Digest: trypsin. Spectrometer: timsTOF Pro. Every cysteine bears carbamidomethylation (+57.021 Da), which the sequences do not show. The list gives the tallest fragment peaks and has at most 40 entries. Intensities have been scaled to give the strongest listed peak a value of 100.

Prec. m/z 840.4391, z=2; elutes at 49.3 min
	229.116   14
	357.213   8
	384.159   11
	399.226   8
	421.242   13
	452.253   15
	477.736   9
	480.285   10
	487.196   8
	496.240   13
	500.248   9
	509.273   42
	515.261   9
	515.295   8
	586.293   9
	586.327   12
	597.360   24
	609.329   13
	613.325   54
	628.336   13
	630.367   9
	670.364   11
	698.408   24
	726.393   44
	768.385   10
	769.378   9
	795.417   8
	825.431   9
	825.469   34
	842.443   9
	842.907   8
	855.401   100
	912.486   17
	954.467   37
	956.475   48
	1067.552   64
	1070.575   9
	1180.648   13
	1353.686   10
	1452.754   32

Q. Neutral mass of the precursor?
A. That works out to 1678.864 Da: (m/z − 1.00728) × 2.

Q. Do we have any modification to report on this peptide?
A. None to report.

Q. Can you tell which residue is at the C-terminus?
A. K = lysine.

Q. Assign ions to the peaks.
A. 452.253 y4; 509.273 y5 +G; 768.385 y7 +CV; 855.401 y8 +S; 954.467 y9 +V; 477.736 y9^2; 1067.552 y10 +L; 1180.648 y11 +L; 229.116 b2 +VE; 613.325 b6; 726.393 b7 +L; 825.469 b8 +V; 912.486 b9 +S; 698.408 a7; 399.226 int. GDLL

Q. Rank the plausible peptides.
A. VEVGDLLVSCVGTFGK
Confidence: 99%
Next best: -

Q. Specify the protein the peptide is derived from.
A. Type I restriction-modification system specificity subunit (CCNA_00657, A0A0H3C7H7), residues 305 to 320.

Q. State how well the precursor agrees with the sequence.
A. A theoretical m/z of 840.4373 puts the error at +2.2 ppm.